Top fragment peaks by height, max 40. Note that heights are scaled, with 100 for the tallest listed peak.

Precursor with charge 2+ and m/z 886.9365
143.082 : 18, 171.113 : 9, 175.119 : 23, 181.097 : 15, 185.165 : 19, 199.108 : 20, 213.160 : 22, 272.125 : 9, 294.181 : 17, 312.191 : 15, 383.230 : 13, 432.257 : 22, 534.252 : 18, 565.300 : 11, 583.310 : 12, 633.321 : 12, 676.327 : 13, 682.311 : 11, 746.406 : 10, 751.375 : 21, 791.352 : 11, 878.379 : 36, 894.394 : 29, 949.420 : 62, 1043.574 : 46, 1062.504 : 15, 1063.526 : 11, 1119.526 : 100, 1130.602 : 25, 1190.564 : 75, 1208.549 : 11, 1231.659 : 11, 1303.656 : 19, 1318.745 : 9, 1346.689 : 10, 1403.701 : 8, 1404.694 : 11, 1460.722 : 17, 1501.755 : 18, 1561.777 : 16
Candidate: AAEPTLAGLASDEDSAVR [confident, 99%]
PTMs: none
Calculated mass: 1771.8588 Da
Intensity explained: 66%
Protein: PBS lyase HEAT repeat-like domain protein (MXAN_5192, Q1D1X8)
Location: 120-137
Neutral mass: 1771.858 Da
Residues the ladder does not order: E13-D14, S15-V17
Explained peaks: 143.082 is b2 | 171.113 is int GL | 175.119 is y1 | 181.097 is int PT-18 | 199.108 is int PT | 272.125 is b3 | 294.181 is int PTL-18 | 312.191 is int PTL | 383.230 is int PTLA | 432.257 is y4 | 565.300 is b6-18 | 583.310 is b6 | 676.327 is y6 | 751.375 is y15(2+) | 791.352 is y7 | 878.379 is y8 | 949.420 is y9 | 1062.504 is y10 | 1119.526 is y11 | 1190.564 is y12 | 1303.656 is y13 | 1404.694 is y14 | 1501.755 is y15

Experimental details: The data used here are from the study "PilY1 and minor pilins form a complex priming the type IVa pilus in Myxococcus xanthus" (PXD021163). The sample derives from Myxococcus xanthus DK 1622. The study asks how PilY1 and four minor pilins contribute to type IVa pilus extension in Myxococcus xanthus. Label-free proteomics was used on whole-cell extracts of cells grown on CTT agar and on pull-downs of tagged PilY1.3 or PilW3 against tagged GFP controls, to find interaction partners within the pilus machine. Experimental condition: strain: DK1622 derivative. Protease for the digest: trypsin. Instrument = Q Exactive.